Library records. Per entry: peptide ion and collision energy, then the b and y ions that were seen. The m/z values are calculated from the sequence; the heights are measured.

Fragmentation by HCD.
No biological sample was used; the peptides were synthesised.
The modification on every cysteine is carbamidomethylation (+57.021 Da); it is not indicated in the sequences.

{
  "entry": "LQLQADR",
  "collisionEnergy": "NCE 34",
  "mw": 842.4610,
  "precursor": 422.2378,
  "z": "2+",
  "moz": [730.384, 602.326, 489.242, 361.183, 355.234, 290.146, 245.124, 242.150, 175.119],
  "height": [1599, 10000, 3069, 1859, 118, 475, 129, 3569, 3740],
  "ion": ["y6", "y5", "y4", "y3", "b3", "y2", "y4(2+)", "b2", "y1"]
}

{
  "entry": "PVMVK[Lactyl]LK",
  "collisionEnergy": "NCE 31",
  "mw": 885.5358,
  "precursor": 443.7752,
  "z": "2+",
  "moz": [789.490, 740.438, 690.422, 627.353, 559.381, 460.313, 427.237, 370.722, 345.715, 328.169, 260.197, 197.128, 147.113],
  "height": [4307, 47, 10000, 299, 2369, 2617, 390, 16, 31, 1021, 1035, 5420, 928],
  "ion": ["y6", "b6", "y5", "b5", "y4", "y3", "b4", "b6(2+)", "y5(2+)", "b3", "y2", "b2", "y1"]
}

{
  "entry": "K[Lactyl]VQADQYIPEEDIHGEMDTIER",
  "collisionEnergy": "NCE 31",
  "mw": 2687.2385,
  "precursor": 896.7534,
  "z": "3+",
  "moz": [1670.733, 1444.637, 1315.595, 1200.568, 1193.049, 1136.507, 1131.005, 1095.486, 1087.484, 1028.470, 1018.520, 973.944, 950.425, 905.436, 892.412, 835.870, 764.361, 742.373, 722.822, 633.320, 614.314, 600.788, 558.290, 544.245, 518.293, 499.287, 428.250, 417.246, 382.684, 317.164, 304.162, 300.192, 175.119],
  "height": [3220, 70, 270, 629, 180, 72, 633, 55, 2720, 281, 362, 182, 3867, 1693, 948, 10000, 860, 1060, 1465, 349, 1161, 415, 281, 1250, 1447, 623, 3020, 643, 96, 350, 291, 5439, 3364],
  "ion": ["y14", "y12", "y11", "y10", "b20(2+)", "b19(2+)", "y19(2+)", "y18(2+)", "y9", "b17(2+)", "b8", "y16(2+)", "y8", "b7", "y15(2+)", "y14(2+)", "y6", "b6", "y12(2+)", "y5", "b5", "y10(2+)", "b9(2+)", "y9(2+)", "y4", "b4", "b3", "y3", "y6(2+)", "y5(2+)", "y2", "b2", "y1"]
}

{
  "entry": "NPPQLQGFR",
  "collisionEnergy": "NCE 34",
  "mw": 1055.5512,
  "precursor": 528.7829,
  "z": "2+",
  "moz": [942.516, 882.447, 845.463, 748.410, 678.357, 620.352, 550.298, 507.267, 471.761, 423.235, 379.209, 374.709, 322.187, 309.156, 212.103, 175.119],
  "height": [170, 52, 10000, 2339, 139, 2559, 47, 1399, 4314, 3164, 1142, 57, 150, 222, 782, 1863],
  "ion": ["y8", "b8", "y7", "y6", "b6", "y5", "b5", "y4", "y8(2+)", "y7(2+)", "y3", "y6(2+)", "y2", "b3", "b2", "y1"]
}

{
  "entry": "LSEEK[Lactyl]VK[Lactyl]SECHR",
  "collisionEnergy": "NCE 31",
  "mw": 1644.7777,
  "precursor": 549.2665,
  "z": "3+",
  "moz": [888.399, 766.854, 758.393, 659.325, 658.817, 523.274, 459.209, 330.166, 236.608, 201.123, 175.119],
  "height": [28, 42, 432, 2321, 141, 85, 1821, 1373, 106, 4417, 10000],
  "ion": ["y6", "y11(2+)", "b6", "b5", "y9(2+)", "b8(2+)", "b4", "b3", "y3(2+)", "b2", "y1"]
}

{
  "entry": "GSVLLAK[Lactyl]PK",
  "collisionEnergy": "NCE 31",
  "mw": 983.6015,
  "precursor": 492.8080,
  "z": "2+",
  "moz": [840.555, 838.503, 741.487, 628.403, 515.319, 470.297, 444.282, 371.229, 357.213, 314.705, 258.163, 244.166, 244.129, 147.113, 145.061],
  "height": [618, 299, 5078, 10000, 6777, 115, 3254, 416, 1962, 77, 55, 7852, 5493, 4619, 1370],
  "ion": ["y7", "b8", "y6", "y5", "y4", "b5", "y3", "b7(2+)", "b4", "y5(2+)", "y4(2+)", "y2", "b3", "y1", "b2"]
}

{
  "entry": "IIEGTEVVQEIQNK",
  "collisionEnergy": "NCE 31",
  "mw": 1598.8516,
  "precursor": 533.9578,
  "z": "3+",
  "moz": [1373.691, 969.525, 957.536, 858.468, 841.467, 759.400, 743.891, 687.349, 643.330, 631.341, 514.287, 502.298, 479.272, 429.738, 413.239, 389.214, 380.203, 356.218, 261.156, 227.175, 147.113, 131.081],
  "height": [209, 203, 794, 3950, 638, 10000, 446, 1515, 5542, 7251, 1338, 7354, 33, 1771, 126, 3435, 1097, 1340, 5435, 4744, 4932, 323],
  "ion": ["y12", "b9", "y8", "y7", "b8", "y6", "y13(2+)", "y12(2+)", "b6", "y5", "b5", "y4", "y8(2+)", "y7(2+)", "b4", "y3", "y6(2+)", "b3", "y2", "b2", "y1", "y2(2+)"]
}

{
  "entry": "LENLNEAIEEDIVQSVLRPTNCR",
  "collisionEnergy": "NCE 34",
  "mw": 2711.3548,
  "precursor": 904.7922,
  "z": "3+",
  "moz": [1300.143, 1235.621, 1178.600, 1122.058, 1102.579, 1065.036, 1000.515, 964.997, 908.455, 897.468, 843.933, 784.384, 779.412, 721.898, 713.346, 665.356, 647.293, 615.822, 584.304, 551.793, 550.240, 470.261, 449.193, 357.177, 335.150, 243.134, 175.119],
  "height": [195, 2258, 2227, 8965, 202, 5190, 10000, 7646, 7910, 182, 3242, 352, 2050, 5630, 621, 708, 1989, 441, 253, 294, 359, 641, 186, 5977, 718, 4631, 1791],
  "ion": ["y22(2+)", "y21(2+)", "y20(2+)", "y19(2+)", "y9", "y18(2+)", "y17(2+)", "y16(2+)", "y15(2+)", "b8", "y14(2+)", "b7", "y13(2+)", "y12(2+)", "b6", "y11(2+)", "y5", "y10(2+)", "b5", "y9(2+)", "y4", "b4", "y3", "b3", "y2", "b2", "y1"]
}

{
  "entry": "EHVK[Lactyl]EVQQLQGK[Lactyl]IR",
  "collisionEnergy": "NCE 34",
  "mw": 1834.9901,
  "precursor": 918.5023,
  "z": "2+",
  "moz": [1569.896, 1470.828, 1270.711, 1141.669, 1042.600, 914.542, 786.483, 695.336, 673.399, 566.293, 545.341, 488.319, 366.177, 288.203, 267.109, 175.119],
  "height": [3264, 7852, 6367, 5400, 5601, 2822, 2510, 2190, 2871, 1888, 3203, 982, 8452, 2241, 10000, 4343],
  "ion": ["y12", "y11", "y10", "y9", "y8", "y7", "y6", "b5", "y5", "b4", "y4", "y3", "b3", "y2", "b2", "y1"]
}

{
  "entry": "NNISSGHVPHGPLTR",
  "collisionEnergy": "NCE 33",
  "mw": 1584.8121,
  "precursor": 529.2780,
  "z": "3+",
  "moz": [1244.649, 1157.617, 1013.564, 876.505, 777.437, 736.392, 680.384, 679.370, 622.828, 579.312, 543.325, 535.796, 516.241, 507.286, 486.303, 438.756, 389.222, 342.177, 340.696, 276.167, 229.093, 175.119],
  "height": [100, 95, 129, 999, 10000, 125, 701, 832, 2551, 654, 1442, 327, 235, 297, 488, 160, 488, 763, 511, 99, 3508, 688],
  "ion": ["y12", "y11", "y9", "y8", "y7", "y14(2+)", "y6", "y13(2+)", "y12(2+)", "y11(2+)", "y5", "y10(2+)", "b5", "y9(2+)", "y4", "y8(2+)", "y7(2+)", "b3", "y6(2+)", "y2", "b2", "y1"]
}

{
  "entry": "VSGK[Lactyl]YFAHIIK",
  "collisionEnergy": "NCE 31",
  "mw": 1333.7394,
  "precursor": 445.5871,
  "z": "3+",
  "moz": [891.509, 728.445, 618.343, 581.377, 574.827, 546.316, 510.340, 481.740, 373.281, 291.192, 260.197, 255.674, 244.129, 187.108, 147.113],
  "height": [10000, 5288, 4338, 3813, 699, 4187, 3372, 987, 1748, 997, 5000, 539, 643, 7686, 7544],
  "ion": ["y7", "y6", "y10(2+)", "y5", "y9(2+)", "y8(2+)", "y4", "b8(2+)", "y3", "y5(2+)", "y2", "y4(2+)", "b3", "b2", "y1"]
}

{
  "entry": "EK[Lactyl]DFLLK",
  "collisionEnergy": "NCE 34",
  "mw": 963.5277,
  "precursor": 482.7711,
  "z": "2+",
  "moz": [835.492, 635.376, 592.261, 520.349, 445.193, 418.250, 373.281, 330.166, 260.197, 147.113],
  "height": [1010, 8682, 757, 2708, 894, 354, 3611, 740, 9595, 10000],
  "ion": ["y6", "y5", "b4", "y4", "b3", "y6(2+)", "y3", "b2", "y2", "y1"]
}

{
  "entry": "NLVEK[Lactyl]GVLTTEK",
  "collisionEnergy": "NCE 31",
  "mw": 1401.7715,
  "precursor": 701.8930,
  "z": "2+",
  "moz": [1175.652, 1076.583, 947.541, 925.535, 812.451, 747.425, 713.383, 690.403, 656.361, 591.335, 588.330, 478.251, 474.274, 456.245, 377.203, 374.216, 327.203, 276.155, 228.134, 147.113],
  "height": [3457, 3147, 1732, 52, 208, 3591, 237, 101, 474, 1274, 437, 1903, 627, 497, 1245, 83, 3447, 463, 6753, 10000],
  "ion": ["y10", "y9", "y8", "b8", "b7", "y7", "b6", "y6", "b5", "y5", "y10(2+)", "y4", "y8(2+)", "b4", "y3", "y7(2+)", "b3", "y2", "b2", "y1"]
}